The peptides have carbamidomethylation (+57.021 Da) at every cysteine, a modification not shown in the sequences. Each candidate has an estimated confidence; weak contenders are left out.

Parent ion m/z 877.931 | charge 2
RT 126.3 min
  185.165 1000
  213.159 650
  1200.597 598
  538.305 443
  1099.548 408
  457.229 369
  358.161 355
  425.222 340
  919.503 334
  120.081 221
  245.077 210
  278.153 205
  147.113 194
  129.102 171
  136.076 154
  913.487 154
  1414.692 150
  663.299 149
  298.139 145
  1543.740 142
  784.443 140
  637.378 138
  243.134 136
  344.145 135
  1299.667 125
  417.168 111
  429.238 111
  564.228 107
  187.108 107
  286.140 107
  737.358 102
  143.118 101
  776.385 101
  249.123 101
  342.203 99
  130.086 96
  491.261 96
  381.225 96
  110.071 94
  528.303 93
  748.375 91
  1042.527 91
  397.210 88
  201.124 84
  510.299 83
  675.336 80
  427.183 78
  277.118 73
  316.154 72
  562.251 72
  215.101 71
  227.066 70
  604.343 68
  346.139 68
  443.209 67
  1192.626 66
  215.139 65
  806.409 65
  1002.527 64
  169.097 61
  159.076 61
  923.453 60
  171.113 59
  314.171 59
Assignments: y1 = 147.11, y4 = 491.26, y5 = 604.34, y8 = 919.50, y10 = 1192.63, b2 = 277.12, y1-H2O = 129.10, y1-NH3 = 130.09, b3-H2O = 346.14, a2 = 249.12, Imm-F = 120.08
Possible sequences:
- EFSAQCIPAFLGWTK, probability 90%
Modifications: only the fixed ones
Explained intensity: 14%
Bonds covered: 6 of 14
Protein's organism: Mus musculus
Precursor neutral mass: 1753.847 Da
Residues the ladder does not order: E1-F2, S3-Q5, C6-I7, P8-F10, G12-T14
Likely co-fragmented peptide: VLEDVTGEEFVLFMK, 2+, precursor 878.45. Ions: b2 = 213.16, y2 = 278.15, b3 = 342.20, y3 = 425.22, b4 = 457.23, y4 = 538.31, y5 = 637.38, y6 = 784.44, y7 = 913.49, y8 = 1042.53, y9 = 1099.55, y10 = 1200.60, y11 = 1299.67, y12 = 1414.69, y13 = 1543.74

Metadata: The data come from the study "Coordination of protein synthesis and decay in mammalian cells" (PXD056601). Biological source: Mus musculus. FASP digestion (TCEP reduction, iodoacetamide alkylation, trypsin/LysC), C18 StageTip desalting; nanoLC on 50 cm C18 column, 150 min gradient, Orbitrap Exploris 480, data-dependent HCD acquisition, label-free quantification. The digesting enzyme was trypsin. Instrument = Orbitrap Exploris 480; fragmentation = HCD.